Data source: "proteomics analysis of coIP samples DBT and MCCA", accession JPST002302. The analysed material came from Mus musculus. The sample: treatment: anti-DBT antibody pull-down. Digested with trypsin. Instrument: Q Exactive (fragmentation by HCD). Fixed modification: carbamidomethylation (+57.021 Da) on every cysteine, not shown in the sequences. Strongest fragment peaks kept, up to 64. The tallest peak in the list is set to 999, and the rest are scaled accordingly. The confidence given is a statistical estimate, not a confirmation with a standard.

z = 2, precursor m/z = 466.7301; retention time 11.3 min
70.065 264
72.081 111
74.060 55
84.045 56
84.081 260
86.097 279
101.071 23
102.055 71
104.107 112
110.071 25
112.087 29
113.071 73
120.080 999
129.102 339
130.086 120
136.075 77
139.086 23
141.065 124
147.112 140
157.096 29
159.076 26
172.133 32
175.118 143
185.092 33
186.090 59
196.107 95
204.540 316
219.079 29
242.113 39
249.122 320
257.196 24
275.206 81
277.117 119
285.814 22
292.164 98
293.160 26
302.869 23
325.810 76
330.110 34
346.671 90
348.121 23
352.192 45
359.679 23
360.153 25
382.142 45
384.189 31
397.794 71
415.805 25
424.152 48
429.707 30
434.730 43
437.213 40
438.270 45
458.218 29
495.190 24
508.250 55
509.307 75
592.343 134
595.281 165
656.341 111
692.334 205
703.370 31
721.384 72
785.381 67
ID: FEM[Oxidation]AYKK
Est. probability: 99%
Close rivals: none
Calculated mass: 931.4473 Da; Error: -1.8 ppm; Backbone bonds with an ion: 6 of 6; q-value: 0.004; Protein's organism: Mus musculus; Peptide ends: one end was not made by the enzyme; Order not shown by the fragments: none
Peak identities: 84.045 is immonium E-H2O; 84.081 is immonium K-NH3; 102.055 is immonium E; 120.080 is immonium F; 129.102 is y1-H2O; 130.086 is y1-NH3; 136.075 is immonium Y; 147.112 is y1; 249.122 is a2; 257.196 is y2-H2O; 275.206 is y2; 277.117 is b2; 330.110 is internal-EM[Oxidation]A-H2O; 348.121 is internal-EM[Oxidation]A; 360.153 is b3-CH4SO; 382.142 is internal-M[Oxidation]AY; 384.189 is y6-H2O²⁺; 424.152 is b3; 434.730 is p-CH4SO²⁺; 438.270 is y3; 458.218 is p-NH3²⁺; 495.190 is b4; 509.307 is y4; 592.343 is y5-CH4SO; 656.341 is y5; 721.384 is y6-CH4SO; 785.381 is y6